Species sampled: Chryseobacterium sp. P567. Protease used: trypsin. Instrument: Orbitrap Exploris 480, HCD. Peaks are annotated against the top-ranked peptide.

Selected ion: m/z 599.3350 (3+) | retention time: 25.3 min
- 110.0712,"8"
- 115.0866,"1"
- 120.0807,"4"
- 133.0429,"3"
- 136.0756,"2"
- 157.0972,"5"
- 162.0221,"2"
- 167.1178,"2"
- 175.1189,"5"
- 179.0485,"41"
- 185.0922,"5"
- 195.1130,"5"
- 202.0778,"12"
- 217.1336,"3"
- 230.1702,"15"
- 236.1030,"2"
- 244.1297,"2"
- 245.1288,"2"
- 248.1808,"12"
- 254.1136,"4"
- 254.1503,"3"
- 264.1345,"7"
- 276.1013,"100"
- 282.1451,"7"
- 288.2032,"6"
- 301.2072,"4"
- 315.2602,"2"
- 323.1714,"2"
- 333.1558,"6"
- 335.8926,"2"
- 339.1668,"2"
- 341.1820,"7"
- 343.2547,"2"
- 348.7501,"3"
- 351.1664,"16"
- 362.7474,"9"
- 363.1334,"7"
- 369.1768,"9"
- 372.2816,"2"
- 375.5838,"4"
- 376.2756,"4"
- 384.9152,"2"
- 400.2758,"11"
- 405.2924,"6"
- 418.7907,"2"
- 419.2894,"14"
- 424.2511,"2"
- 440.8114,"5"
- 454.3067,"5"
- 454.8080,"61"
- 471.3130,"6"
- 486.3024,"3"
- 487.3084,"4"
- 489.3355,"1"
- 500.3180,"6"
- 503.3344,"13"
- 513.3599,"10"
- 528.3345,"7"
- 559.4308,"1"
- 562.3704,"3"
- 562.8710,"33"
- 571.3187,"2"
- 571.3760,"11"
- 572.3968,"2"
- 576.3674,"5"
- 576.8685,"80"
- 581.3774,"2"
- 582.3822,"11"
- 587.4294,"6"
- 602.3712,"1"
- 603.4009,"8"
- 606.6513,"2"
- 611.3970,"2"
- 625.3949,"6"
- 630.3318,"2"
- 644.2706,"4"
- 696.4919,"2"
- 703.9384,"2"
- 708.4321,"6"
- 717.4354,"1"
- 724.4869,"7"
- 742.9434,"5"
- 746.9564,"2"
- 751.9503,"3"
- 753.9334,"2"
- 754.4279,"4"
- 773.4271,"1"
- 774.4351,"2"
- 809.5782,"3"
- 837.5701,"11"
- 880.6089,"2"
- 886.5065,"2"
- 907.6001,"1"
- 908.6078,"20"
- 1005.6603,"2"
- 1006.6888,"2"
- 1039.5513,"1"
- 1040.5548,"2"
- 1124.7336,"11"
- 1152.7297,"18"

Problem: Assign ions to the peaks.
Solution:
179.0485 → y1
276.1013 → y2
363.1334 → y3
644.2706 → y6
587.4294 → b1
724.4869 → b2
362.7474 → b2++
837.5701 → b3
419.2894 → b3++
908.6078 → b4
454.8080 → b4++
1005.6603 → b5
503.3344 → b5++
1152.7297 → b6
576.8685 → b6++
625.3949 → b7++
717.4354 → b9++
708.4321 → b9-H2O++
751.9503 → b10-H2O++
559.4308 → a1
696.4919 → a2
809.5782 → a3
880.6089 → a4
1124.7336 → a6
157.0972 → internal PS-CO
167.1178 → internal PP-CO
185.0922 → internal PS
195.1130 → internal PP
217.1336 → internal PF-CO
245.1288 → internal PF
264.1345 → internal PPS-H2O
282.1451 → internal PPS
369.1768 → internal PPSS
110.0712 → imm(H)
120.0807 → imm(F)
133.0429 → imm(C(cam))
230.1702 → tag ion

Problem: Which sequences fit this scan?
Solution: (tmt)-K(tmt)HLAPFPPSSPC(cam) [0.99]

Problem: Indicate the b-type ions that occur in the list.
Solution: b1, b2, b3, b4, b5, b6, b7 and b9.

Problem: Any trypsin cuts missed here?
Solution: The enzyme failed to cut after K1, giving a count of 1.

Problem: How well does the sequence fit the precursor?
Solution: By calculation the m/z is 599.3358, which means an error of -1.4 ppm.

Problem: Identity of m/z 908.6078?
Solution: The peak at m/z 908.6078 is the ion b4, which here means the first 4 residues (KHLA), charge 1+.